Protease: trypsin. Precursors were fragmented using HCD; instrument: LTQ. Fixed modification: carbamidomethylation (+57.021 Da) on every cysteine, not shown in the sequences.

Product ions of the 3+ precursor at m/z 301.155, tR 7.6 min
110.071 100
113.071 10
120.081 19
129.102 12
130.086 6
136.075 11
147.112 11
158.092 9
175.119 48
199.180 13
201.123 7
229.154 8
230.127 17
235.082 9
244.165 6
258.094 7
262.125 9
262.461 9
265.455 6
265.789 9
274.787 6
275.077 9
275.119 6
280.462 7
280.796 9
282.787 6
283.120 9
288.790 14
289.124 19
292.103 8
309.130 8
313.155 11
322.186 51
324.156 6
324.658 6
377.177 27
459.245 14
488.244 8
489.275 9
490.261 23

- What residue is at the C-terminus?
  Arginine (R)

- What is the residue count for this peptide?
  Peptide length = 7 residues.

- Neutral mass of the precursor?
  900.443 Da = 3 × (m/z − 1.00728).

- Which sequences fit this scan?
  LYHESPR
Certainty: very likely

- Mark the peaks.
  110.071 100 imm. H
113.071 10 ?
120.081 19 ?
129.102 12 ?
130.086 6 ?
136.075 11 imm. Y
147.112 11 ?
158.092 9 y1-17
175.119 48 y1
199.180 13 ?
201.123 7 ?
229.154 8 ?
230.127 17 ?
235.082 9 ?
244.165 6 ?
258.094 7 ?
262.125 9 ?
262.461 9 ?
265.455 6 ?
265.789 9 ?
274.787 6 ?
275.077 9 ?
275.119 6 ?
280.462 7 ?
280.796 9 ?
282.787 6 ?
283.120 9 ?
288.790 14 ?
289.124 19 ?
292.103 8 ?
309.130 8 ?
313.155 11 y5^2+
322.186 51 ?
324.156 6 ?
324.658 6 ?
377.177 27 ?
459.245 14 ?
488.244 8 y4
489.275 9 ?
490.261 23 ?